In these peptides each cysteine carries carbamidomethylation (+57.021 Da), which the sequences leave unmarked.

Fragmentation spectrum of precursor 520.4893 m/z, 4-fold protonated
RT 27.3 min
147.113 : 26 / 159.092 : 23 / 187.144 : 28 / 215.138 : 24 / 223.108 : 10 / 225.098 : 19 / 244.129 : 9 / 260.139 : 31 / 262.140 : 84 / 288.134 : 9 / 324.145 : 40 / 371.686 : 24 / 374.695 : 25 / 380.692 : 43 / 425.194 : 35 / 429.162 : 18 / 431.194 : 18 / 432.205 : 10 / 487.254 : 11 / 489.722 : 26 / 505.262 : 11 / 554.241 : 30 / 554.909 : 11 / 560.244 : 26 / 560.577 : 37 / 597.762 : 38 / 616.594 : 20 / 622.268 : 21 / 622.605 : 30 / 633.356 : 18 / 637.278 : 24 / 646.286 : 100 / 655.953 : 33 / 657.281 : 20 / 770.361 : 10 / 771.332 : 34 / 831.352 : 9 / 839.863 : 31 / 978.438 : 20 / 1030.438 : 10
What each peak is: 147.113 y1; 159.092 Imm-W; 187.144 a2; 215.138 b2; 225.098 internal HS; 244.129 y2-H2O; 260.139 internal TW-CO; 262.140 y2; 288.134 internal TW; 324.145 internal WH; 374.695 y6 2+; 425.194 internal TWH; 429.162 internal PSED; 431.194 y11 3+; 432.205 y7 2+; 487.254 y4-H2O; 489.722 y8 2+; 505.262 y4; 554.241 y9 2+; 560.244 y14 3+; 560.577 y14 3+ M+1; 597.762 y10 2+; 622.268 y15 3+; 622.605 y15 3+ M+1; 633.356 y5; 637.278 y11-H2O 2+; 646.286 y11 2+; 655.953 y16 3+; 657.281 b11-H2O 2+; 770.361 b6-H2O; 771.332 y13 2+; 831.352 y14-NH3 2+; 839.863 y14 2+; 978.438 y8
First choice: LTWHSYPSEDDDKKDDK
Est. probability: 99%
Modified residues: none; Formula: C90H131N23O34; Theoretical neutral mass: 2077.9229 Da; Mass error: +2.5 ppm; Explained intensity: 89%; Species: Homo sapiens; Residues the ladder does not order: S5-Y6, K14-D15

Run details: Species of origin: Homo sapiens. Experimental condition: material: peripheral blood mononuclear cell nuclear extract; treatment: none (nuclear proteome); extract: nuclear extract, FASP digest; method: label-free, SAX fractionation; fraction: SAX pH 4. Proteolysis was carried out with trypsin. Fragmentation was done with HCD.